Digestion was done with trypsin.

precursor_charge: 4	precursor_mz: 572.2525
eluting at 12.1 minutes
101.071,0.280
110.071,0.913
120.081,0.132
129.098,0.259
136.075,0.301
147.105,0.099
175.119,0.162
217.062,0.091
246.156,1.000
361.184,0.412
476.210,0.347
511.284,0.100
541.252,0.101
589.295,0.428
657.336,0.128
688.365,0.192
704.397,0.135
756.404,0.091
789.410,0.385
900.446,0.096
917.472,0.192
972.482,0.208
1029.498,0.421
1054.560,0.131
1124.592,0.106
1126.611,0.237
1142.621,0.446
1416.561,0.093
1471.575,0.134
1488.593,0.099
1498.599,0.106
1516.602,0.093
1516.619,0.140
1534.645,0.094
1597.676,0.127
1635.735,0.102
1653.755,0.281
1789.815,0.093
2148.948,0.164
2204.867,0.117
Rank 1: M[Oxidation]NFSHGSYEYHQTVLDN[Deamidated]AR
Confidence in the match: very strong
Alternatives: none in contention
PTMs: oxidation on M1 and deamidation on N17; Elemental formula: C98H140N28O34S; Theoretical neutral mass: 2284.9807 Da; Observed mass: 2284.981 Da; Order not shown by the fragments: M1-H5, G6-H11
Peak assignments:
101.071  imm Q
110.071  imm H
120.081  imm F
136.075  imm Y
175.119  y1
246.156  y2
361.184  y3
476.210  y4
589.295  y5
688.365  y6
789.410  y7
900.446  y8-NH3
917.472  y8
1534.645  b13-CH4SO
1635.735  y14-H2O
1653.755  y14